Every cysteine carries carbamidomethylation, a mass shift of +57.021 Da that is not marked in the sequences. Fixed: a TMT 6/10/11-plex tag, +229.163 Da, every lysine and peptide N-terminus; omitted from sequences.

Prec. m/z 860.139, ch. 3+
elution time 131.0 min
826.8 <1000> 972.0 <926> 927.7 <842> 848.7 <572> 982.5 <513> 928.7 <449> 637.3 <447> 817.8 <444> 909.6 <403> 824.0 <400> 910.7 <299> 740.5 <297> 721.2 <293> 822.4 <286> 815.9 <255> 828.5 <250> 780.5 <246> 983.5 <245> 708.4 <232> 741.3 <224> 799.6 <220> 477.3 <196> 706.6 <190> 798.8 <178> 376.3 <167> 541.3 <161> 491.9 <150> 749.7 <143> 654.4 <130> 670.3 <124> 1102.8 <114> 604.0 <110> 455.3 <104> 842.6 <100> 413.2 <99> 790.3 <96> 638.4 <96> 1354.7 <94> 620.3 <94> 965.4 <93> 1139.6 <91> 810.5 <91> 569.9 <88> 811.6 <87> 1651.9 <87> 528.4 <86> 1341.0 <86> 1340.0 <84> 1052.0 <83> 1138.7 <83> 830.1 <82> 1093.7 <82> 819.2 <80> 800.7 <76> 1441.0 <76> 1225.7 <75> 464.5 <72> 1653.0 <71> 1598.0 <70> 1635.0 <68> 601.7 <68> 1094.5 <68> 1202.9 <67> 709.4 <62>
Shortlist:
#1 VLVISSVPSLDTGVCNACTK, high, 99%
Chemical formula: C105[13C]8H194N26[15N]2O35S2
Calculated monoisotopic mass: 2577.3912 Da
Matched intensity: 70%
Species: Paratrimastix pyriformis
Neutral mass: 2577.395 Da
Marked peaks: 826.8 -> y13(2+), 972.0 -> b17(2+), 927.7 -> b7, 982.5 -> y6, 928.7 -> b7+i, 637.3 -> y3, 909.6 -> b7-H2O, 910.7 -> b7-H2O+i, 740.5 -> b13-H2O(2+), 721.2 -> b12(2+), 822.4 -> y5, 828.5 -> b6, 983.5 -> y6+i, 708.4 -> y4, 477.3 -> y2, 798.8 -> b14(2+), 376.3 -> y1, 541.3 -> b3 or y7(2+), 491.9 -> y6(2+), 749.7 -> b13(2+), 654.4 -> b4, 670.3 -> b11(2+), 604.0 -> b10-H2O(2+), 638.4 -> y3+i, 1354.7 -> y10, 620.3 -> y9(2+) or y3-NH3, 965.4 -> y6-NH3, 810.5 -> b6-H2O, 569.9 -> y8(2+), 1651.9 -> y13, 1341.0 -> b11+i, 1340.0 -> b11, 1052.0 -> b18(2+), 1138.7 -> y8, 1093.7 -> b9-H2O, 1441.0 -> b12, 464.5 -> b7(2+), 1653.0 -> y13+i, 1094.5 -> b9-H2O+i, 709.4 -> y4+i

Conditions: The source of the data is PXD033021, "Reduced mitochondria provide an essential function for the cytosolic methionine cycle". Sample from Paratrimastix pyriformis. Protease used: trypsin. These are CID spectra acquired on Orbitrap Fusion. Fragment m/z values are accurate only to about 0.5.